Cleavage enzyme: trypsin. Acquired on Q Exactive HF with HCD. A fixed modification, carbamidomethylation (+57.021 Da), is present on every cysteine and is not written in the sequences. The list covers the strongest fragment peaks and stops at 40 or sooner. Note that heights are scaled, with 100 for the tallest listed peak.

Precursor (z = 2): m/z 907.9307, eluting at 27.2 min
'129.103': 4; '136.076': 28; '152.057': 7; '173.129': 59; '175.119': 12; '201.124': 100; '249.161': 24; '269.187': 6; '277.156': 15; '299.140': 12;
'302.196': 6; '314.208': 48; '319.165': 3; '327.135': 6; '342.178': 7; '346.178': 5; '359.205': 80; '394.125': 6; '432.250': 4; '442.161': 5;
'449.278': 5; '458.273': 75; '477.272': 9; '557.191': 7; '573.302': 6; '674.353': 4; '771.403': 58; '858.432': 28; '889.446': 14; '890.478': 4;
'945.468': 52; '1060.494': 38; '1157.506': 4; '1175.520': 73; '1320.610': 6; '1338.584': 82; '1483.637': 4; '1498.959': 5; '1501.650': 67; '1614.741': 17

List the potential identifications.
TVIYYDDSSPTDVPSR (very strong)

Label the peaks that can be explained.
175.12 [y1], 359.21 [y3], 458.27 [y4], 573.30 [y5], 674.35 [y6], 771.40 [y7], 858.43 [y8], 945.47 [y9], 1060.49 [y10], 1175.52 [y11], 1338.58 [y12], 1501.65 [y13], 1614.74 [y14], 201.12 [b2], 314.21 [b3], 477.27 [b4], 342.18 [y3-NH3], 1157.51 [y11-H2O], 1483.64 [y13-H2O], 173.13 [a2], 449.28 [a4], 249.16 [int IY-CO], 277.16 [int IY], 299.14 [int YY-CO], 327.14 [int YY], 394.13 [int YDD], 442.16 [int YYD], 557.19 [int YYDD], 136.08 [immonium Y]

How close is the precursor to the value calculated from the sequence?
By calculation the m/z is 907.9258, which means an error of +5.4 ppm.

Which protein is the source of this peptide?
Ig-like domain-containing protein (A0A452QHN0, Ursus americanus), residues 66 to 81.